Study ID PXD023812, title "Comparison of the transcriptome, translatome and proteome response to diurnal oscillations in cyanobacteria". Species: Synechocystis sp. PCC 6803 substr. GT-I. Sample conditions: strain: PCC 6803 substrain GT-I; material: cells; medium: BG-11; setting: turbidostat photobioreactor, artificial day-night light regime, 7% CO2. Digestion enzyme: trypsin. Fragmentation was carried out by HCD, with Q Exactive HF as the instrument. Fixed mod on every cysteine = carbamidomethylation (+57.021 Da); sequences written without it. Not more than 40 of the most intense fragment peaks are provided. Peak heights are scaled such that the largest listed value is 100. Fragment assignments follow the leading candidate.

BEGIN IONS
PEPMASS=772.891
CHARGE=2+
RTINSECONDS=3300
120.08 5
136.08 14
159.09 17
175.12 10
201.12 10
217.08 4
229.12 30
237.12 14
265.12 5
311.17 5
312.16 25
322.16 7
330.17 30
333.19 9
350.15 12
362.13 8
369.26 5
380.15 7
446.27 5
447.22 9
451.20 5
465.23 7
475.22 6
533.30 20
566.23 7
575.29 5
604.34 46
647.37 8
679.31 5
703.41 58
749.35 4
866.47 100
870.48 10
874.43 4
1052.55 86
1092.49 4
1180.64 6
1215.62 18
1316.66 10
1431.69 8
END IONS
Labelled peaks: 136.08: Imm-Y; 159.09: Imm-W; 175.12: y1; 201.12: a2; 217.08: internal DT; 229.12: b2; 237.12: internal TY-28; 265.12: internal TY; 312.16: b3-18; 322.16: internal YW-28; 330.17: b3; 333.19: y3; 350.15: internal YW; 362.13: internal DTY-18; 380.15: internal DTY; 446.27: y4; 451.20: internal TYW; 475.22: b4-18; 533.30: y5; 566.23: internal DTYW; 604.34: y6; 679.31: b5; 703.41: y7; 866.47: y8; 1052.55: y9; 1215.62: y10; 1316.66: y11; 1431.69: y12
Candidate: IDTYWYVASLSAR
ID confidence: secure, 99%
Chemical formula: C72H105N17O21 | Backbone bonds with an ion: 11 of 12 | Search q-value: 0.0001 | Residues the ladder does not order: S11-A12